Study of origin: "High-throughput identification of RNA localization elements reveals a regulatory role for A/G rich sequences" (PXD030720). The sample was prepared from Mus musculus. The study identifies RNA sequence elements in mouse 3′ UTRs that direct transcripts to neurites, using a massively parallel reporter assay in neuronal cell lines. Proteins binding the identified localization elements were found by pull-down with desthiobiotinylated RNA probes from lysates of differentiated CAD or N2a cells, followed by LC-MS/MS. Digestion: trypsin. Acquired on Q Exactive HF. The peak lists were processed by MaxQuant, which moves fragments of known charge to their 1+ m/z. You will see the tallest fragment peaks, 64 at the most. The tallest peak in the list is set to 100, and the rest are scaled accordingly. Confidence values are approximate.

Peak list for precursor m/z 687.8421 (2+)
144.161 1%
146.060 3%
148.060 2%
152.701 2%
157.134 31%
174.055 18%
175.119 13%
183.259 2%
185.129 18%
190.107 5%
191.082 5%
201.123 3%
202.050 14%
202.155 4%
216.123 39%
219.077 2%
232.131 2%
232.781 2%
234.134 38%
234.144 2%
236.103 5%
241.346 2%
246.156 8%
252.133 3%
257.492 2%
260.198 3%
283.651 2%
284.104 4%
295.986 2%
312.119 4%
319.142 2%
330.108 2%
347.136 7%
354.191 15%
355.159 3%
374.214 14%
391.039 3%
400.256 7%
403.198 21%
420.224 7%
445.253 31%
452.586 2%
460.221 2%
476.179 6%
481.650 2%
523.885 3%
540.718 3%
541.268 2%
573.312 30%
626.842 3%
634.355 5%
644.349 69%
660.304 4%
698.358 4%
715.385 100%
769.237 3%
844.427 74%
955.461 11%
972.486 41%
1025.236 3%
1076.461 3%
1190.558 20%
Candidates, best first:
1. ALW[+31.9898]QEAAQAQAR (prob. 90%)
Chemical formula: C58H91N19O20 | Calculated monoisotopic mass: 1373.6688 Da | Precursor mass error: +0.6 ppm | Share of listed intensity explained: 68% | Bonds covered: 10 of 11 | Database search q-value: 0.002
Assignments: y1 at 175.119 | y2 at 246.156 | y3 at 374.214 | y4 at 445.253 | y5 at 573.312 | y6 at 644.349 | y7 at 715.385 | y8 at 844.427 | y9 at 972.486 | y10 at 1190.558 | b2 at 185.129 | b3 at 403.198 | b5 at 660.304 | y7-NH3 at 698.358 | y9-NH3 at 955.461 | a2 at 157.134 | internal W[+31.9898]Q-CO at 319.142 | internal W[+31.9898]Q at 347.136 | internal LW[+31.9898]Q at 460.221 | internal W[+31.9898]QE at 476.179